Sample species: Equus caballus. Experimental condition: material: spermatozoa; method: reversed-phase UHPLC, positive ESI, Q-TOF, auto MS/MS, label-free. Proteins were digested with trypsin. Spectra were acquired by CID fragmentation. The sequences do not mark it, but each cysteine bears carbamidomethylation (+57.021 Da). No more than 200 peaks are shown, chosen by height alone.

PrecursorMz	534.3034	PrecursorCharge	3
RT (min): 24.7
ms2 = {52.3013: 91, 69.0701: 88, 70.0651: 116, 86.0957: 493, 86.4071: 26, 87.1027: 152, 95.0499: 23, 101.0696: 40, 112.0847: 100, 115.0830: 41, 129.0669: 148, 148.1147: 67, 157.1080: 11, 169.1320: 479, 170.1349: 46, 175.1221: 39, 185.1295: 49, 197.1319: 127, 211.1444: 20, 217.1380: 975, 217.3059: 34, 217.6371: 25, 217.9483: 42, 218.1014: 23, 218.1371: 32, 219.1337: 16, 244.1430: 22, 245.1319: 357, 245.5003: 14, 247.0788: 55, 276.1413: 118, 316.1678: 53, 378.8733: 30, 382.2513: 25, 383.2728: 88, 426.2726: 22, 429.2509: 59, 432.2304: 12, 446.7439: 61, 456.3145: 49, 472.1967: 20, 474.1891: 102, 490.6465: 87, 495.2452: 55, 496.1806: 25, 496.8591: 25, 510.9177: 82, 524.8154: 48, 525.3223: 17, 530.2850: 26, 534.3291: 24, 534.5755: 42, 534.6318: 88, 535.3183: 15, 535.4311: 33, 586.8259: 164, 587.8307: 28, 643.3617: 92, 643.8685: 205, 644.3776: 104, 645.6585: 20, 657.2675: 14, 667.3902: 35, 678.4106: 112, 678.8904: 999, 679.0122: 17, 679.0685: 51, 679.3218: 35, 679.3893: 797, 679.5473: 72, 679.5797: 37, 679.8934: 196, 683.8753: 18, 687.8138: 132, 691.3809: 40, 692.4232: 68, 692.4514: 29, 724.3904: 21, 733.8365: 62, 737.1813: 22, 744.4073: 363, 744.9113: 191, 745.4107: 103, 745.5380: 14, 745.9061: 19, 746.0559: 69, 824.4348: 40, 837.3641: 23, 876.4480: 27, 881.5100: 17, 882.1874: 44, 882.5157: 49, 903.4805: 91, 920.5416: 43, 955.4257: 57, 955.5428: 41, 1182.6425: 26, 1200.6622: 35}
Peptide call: IMALLRPDLFQQR
Estimated probability: 0.99
Molecular formula: C72H121N21O18S
Theoretical neutral mass: 1599.8919 Da
Mass error: -2.2 ppm
Backbone bonds with an ion: 8 of 12
From protein: Thioredoxin domain-containing protein 3 (NME8, F7A1E6)
Protein positions: 313-325
Neutral mass: 1599.888 Da
Order taken from the database: P7-D8, L9-Q12
Fragment assignments: 70.0651 is imm. P, 86.0957 is imm. L/I, 101.0696 is imm. Q, 157.1080 is y(1)-H2O, 175.1221 is y(1), 185.1295 is int. AL, 217.1380 is a(2), 245.1319 is b(2), 316.1678 is b(3), 383.2728 is int. LLR, 429.2509 is b(4), 530.2850 is y(8)++, 586.8259 is y(9)++, 643.3617 is y(10)++, 678.8904 is y(11)++, 691.3809 is y(5), 744.4073 is y(12)++, 744.9113 is y(12)++ 13C, 745.4107 is y(12)++ 13C2, 745.9061 is y(12)++ 13C3, 903.4805 is y(7)